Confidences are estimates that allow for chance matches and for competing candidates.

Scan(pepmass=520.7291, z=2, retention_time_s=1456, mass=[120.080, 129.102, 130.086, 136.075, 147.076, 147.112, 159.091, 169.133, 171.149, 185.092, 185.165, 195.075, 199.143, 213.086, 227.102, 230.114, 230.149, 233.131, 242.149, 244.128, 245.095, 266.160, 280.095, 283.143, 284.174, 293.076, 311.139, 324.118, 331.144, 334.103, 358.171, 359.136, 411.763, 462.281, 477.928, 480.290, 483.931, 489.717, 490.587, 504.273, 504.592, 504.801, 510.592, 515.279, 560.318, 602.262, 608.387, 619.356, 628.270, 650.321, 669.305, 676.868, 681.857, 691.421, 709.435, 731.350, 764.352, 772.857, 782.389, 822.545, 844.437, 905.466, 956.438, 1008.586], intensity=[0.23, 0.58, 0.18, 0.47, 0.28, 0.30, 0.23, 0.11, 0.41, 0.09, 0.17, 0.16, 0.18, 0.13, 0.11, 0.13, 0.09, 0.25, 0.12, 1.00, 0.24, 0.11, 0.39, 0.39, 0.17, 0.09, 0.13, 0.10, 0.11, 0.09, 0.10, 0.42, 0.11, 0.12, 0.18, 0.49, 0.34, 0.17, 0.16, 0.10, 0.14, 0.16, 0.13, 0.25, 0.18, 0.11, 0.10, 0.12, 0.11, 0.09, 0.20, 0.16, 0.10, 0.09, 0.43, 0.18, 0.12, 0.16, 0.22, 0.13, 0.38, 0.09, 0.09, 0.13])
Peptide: YFQPM[Oxidation]NPQ, probability 0.98
PTMs: oxidation on M5
Molecular formula: C47H65N11O14S
Mass error: +0.3 ppm
Intensity explained: 25%
Taxon: Caenorhabditis elegans
Residues the ladder does not order: Y1-F2, P4-M5
Peak identities:
- 120.080: F immonium
- 136.075: Y immonium
- 147.076: y1
- 227.102: y2-NH3
- 244.128: y2
- 283.143: a2
- 311.139: b2
- 358.171: y3
- 359.136: internal-PM[Oxidation]N
- 602.262: y5

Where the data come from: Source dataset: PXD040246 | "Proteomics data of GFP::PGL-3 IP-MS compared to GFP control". Species sampled: Caenorhabditis elegans. Sample details: material: embryos; treatment: heat stress (26 °C); extract: GFP-Trap immunoprecipitation. Protease used: trypsin. The mass spectrometer used was Orbitrap Exploris 480, with HCD as the fragmentation method.